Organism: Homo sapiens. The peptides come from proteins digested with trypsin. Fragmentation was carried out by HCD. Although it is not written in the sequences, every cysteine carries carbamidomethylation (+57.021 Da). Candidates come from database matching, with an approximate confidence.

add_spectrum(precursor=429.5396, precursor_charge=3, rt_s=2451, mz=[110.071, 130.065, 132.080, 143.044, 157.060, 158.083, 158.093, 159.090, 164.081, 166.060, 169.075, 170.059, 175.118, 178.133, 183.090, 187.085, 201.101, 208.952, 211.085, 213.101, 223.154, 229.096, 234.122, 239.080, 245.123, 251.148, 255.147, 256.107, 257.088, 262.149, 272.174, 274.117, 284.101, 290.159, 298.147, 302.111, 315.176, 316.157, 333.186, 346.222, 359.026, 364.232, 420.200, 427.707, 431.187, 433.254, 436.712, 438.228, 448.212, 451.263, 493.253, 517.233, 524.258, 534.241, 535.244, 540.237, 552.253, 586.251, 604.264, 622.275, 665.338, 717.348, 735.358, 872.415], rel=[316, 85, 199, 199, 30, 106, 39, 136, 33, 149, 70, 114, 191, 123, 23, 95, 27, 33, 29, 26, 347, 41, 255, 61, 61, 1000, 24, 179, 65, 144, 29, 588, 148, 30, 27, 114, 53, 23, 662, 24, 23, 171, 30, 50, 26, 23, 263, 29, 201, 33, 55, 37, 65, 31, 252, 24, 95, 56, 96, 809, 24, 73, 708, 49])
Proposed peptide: N[+0.9840]WLHISSDASR (99%)
Calculated monoisotopic mass: 1285.6051 Da; Protein: Alpha-1,4-N-acetylglucosaminyltransferase (A4GNT, Q9UNA3); Position in protein: 144-154; Residues the ladder does not order: N1-W2
Ions assigned:
m/z 251.148: internal LH
m/z 622.275: y6
m/z 735.358: y7
m/z 333.186: y3
m/z 274.117: a2
m/z 223.154: internal LH-CO
m/z 110.071: Imm-H
m/z 436.712: y8++
m/z 535.244: y5
m/z 448.212: y4
m/z 175.118: y1
m/z 364.232: internal LHI
m/z 284.101: b2-H2O
m/z 262.149: y2
m/z 159.090: Imm-W
m/z 302.111: b2
m/z 604.264: y6-H2O
m/z 552.253: b4
m/z 717.348: y7-H2O
m/z 524.258: a4
m/z 245.123: y2-NH3
m/z 493.253: y9++
m/z 315.176: y3-H2O
m/z 427.707: y8-H2O++
m/z 872.415: y8
m/z 158.093: y1-NH3
m/z 517.233: y5-H2O
m/z 451.263: internal LHIS
m/z 534.241: b4-H2O
m/z 420.200: b7++
m/z 431.187: y4-NH3
m/z 665.338: b5
m/z 316.157: y3-NH3